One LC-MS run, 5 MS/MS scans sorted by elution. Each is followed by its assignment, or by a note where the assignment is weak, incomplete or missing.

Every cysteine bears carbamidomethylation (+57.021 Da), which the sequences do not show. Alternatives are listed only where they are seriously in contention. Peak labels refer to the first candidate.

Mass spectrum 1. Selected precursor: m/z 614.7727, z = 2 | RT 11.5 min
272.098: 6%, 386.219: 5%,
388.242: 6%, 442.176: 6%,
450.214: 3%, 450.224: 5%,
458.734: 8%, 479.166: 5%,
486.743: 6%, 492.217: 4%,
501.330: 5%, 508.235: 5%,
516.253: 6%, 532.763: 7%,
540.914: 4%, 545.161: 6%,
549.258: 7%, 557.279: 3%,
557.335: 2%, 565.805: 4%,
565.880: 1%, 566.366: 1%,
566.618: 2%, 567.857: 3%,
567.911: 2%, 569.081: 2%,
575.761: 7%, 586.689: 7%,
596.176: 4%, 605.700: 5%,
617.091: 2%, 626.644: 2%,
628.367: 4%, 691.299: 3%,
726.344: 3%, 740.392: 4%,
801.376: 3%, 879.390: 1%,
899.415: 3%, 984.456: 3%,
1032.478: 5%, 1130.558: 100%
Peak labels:
388.242,y(3)
501.330,y(4)
899.415,y(8)
450.214,y(8)²⁺
458.734,y(9)-H3PO4²⁺
516.253,y(10)-H3PO4²⁺
Top hit: VDDSSGS[Phospho]IGRR (40%); alternatively VDDS[Phospho]SGSIGRR (30%); alternatively VDDSS[Phospho]GSIGRR (20%)

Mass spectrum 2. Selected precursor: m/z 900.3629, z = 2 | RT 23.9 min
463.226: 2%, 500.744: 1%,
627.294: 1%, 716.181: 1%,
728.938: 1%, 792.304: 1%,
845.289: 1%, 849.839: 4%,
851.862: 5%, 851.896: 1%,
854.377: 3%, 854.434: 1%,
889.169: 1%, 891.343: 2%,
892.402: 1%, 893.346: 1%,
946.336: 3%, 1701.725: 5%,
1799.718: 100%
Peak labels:
463.226,y(5)
854.377,y(8)
849.839,y(15)²⁺
845.289,b(7)
946.336,b(8)
792.304,y(14)-H2O²⁺
1799.718,parent
Top hit: TPMY[Phospho]GSQTPMYGSGSR (70%); alternatively TPMYGS[Phospho]QTPMYGSGSR (10%); alternatively another sequence or form (20%)

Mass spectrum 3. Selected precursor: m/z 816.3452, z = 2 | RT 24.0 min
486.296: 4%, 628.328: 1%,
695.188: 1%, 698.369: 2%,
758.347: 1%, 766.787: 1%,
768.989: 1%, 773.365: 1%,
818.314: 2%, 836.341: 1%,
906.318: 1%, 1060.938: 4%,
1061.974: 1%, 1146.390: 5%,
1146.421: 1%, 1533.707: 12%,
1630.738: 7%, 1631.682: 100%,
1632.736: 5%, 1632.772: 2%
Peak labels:
486.296,y(4)
698.369,y(6)
1146.390,b(9)
836.341,b(7)-H3PO4
1631.682,parent
Top hit: RSCFESS[Phospho]PDPELK (35%); alternatively RSCFES[Phospho]SPDPELK (15%); alternatively RS[Phospho]CFESSPDPELK (10%); alternatively another sequence or form (40%)

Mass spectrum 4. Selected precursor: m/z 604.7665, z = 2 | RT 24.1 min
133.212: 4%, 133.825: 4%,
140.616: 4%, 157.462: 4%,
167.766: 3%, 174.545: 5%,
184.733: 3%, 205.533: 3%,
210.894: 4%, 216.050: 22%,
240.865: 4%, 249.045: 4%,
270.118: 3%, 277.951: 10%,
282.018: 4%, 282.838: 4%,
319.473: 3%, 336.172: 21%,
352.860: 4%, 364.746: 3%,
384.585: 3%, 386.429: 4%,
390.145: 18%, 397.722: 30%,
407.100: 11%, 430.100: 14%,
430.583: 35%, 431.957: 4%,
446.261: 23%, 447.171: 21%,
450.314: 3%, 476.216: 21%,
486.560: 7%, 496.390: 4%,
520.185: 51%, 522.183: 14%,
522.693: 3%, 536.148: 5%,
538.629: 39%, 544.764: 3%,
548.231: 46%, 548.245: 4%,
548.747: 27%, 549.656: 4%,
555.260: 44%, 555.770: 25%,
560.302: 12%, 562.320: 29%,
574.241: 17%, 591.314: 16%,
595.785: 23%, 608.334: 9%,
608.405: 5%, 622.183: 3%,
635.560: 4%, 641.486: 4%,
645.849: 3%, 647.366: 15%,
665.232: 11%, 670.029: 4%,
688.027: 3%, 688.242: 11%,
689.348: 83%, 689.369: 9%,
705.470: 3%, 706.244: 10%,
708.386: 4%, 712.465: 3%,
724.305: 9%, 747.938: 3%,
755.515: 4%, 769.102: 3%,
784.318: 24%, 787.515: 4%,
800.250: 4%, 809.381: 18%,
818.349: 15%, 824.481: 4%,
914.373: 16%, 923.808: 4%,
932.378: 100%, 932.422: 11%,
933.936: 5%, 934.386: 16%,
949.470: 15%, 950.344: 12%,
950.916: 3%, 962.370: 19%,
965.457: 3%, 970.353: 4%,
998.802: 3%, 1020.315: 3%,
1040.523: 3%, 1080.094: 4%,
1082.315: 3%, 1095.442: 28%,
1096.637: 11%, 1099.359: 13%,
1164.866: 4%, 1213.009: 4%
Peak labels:
560.302,y(5)
689.348,y(6)
932.378,y(7)
1095.442,y(8)
520.185,b(3)
706.244,b(5)
336.172,y(6)-H2O²⁺
914.373,y(7)-H2O
688.242,b(5)-H2O
430.100,internal-Y[Phospho]EG
536.148,internal-YY[Phospho]E
Top hit: LYY[Phospho]EGLQDK (99%)

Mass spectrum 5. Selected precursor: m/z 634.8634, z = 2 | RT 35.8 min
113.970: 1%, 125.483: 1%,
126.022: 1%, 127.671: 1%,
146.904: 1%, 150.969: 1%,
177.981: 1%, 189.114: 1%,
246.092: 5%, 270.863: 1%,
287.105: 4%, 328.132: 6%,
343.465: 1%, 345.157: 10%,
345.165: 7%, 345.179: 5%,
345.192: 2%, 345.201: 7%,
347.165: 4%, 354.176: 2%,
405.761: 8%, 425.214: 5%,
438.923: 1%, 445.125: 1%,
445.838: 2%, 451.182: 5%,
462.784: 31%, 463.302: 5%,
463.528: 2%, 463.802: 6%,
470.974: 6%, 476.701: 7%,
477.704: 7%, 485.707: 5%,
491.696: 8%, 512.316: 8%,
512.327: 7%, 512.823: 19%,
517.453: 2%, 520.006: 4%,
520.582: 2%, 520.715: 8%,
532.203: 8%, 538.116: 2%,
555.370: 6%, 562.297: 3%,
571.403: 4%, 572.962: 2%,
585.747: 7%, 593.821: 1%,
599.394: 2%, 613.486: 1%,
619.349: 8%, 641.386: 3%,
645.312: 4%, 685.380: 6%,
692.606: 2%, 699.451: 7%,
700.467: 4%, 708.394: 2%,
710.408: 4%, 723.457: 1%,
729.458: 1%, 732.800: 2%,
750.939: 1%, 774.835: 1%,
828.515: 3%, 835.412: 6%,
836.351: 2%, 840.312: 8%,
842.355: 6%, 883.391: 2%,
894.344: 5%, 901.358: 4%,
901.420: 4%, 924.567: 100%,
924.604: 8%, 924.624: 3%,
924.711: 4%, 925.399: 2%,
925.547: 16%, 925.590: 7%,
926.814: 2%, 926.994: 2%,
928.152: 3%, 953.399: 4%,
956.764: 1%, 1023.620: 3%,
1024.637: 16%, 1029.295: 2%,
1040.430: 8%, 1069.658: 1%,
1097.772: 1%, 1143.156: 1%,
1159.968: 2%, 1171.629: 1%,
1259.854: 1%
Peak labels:
571.403,y(5)
699.451,y(6)
924.567,y(8)
462.784,y(8)²⁺
1023.620,y(9)
512.316,y(9)²⁺
246.092,b(2)
345.157,b(3)
328.132,b(3)-NH3
354.176,internal-PQQ
425.214,internal-PQQA
Top hit: NMVPQQALVIR (90%)

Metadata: Species sampled: Homo sapiens. Experimental condition: strain: HEK293T; material: cell lysate; extract: TiO2 phosphopeptide enrichment. Protease: trypsin.